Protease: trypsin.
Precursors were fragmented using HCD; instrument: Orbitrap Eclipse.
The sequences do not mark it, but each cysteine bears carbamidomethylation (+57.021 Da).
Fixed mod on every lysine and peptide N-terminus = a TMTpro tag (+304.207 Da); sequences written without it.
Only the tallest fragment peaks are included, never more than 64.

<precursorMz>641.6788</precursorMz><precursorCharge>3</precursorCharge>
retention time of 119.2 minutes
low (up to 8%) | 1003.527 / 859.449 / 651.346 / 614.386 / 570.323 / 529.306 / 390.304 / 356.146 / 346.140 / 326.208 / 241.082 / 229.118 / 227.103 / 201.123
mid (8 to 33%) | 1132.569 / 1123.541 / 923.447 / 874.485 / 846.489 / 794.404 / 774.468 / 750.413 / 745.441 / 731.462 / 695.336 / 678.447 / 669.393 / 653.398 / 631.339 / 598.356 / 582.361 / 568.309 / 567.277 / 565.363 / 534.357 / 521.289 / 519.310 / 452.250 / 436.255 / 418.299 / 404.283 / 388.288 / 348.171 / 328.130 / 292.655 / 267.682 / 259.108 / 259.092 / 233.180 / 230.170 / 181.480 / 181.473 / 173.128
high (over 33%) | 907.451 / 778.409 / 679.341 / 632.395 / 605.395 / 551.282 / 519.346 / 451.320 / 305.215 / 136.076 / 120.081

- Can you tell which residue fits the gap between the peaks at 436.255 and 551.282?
  Gap of 115.027 observed, consistent with residue mass 115.027 for aspartate (D).

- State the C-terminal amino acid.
  K = lysine.

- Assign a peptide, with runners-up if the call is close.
  MDQVEFSIAM[Oxidation]K
ID confidence: high, 98%

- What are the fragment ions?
  * 451.320 = y(1)
* 598.356 = y(2)
* 669.393 = y(3)
* 436.255 = b(1)
* 551.282 = b(2)
* 679.341 = b(3)
* 778.409 = b(4)
* 907.451 = b(5)
* 534.357 = y(2)-CH4SO
* 605.395 = y(3)-CH4SO
* 1123.541 = b(7)-H2O
* 651.346 = a(3)
* 750.413 = a(4)
* 120.081 = F immonium
* 305.215 = intact tag

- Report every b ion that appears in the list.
  b1, b2, b3, b4 and b5.

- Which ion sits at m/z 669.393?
  The signal at m/z 669.393 corresponds to y(3), namely the last 3 residues (AMK), charge 1+.

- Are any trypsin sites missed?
  No missed sites.